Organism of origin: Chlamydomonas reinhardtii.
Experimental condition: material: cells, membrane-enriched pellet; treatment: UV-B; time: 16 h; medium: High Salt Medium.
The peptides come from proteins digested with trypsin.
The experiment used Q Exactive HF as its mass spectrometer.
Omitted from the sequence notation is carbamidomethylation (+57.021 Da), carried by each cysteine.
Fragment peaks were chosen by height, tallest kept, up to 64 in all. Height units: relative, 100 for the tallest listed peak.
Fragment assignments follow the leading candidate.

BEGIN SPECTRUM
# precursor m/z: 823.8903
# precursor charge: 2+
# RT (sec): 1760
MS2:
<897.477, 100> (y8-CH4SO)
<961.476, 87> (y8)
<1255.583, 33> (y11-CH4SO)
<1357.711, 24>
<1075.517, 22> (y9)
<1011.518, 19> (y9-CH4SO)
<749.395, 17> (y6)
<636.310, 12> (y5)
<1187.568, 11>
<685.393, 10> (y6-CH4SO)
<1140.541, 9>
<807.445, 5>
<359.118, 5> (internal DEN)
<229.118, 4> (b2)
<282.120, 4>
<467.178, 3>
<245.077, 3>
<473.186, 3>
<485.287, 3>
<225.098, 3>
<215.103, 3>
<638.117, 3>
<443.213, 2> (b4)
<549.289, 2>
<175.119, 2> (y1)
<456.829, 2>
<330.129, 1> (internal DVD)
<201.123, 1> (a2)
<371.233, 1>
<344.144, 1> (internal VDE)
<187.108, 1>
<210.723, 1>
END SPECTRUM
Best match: IDVDENPDLSNM[+15.9949]LR, probability 99%
PTMs: oxidation on M12
Chemical formula: C67H111N19O27S
Calculated mass: 1645.7618 Da
Bond coverage: 7 of 13
Protein: Uncharacterized protein (CHLRE_02g142800v5, A8J0Q8)
Protein positions: 116-129
Order not fixed by the main ion series: I1-D2, V3-D4, P7-D8, S10-L13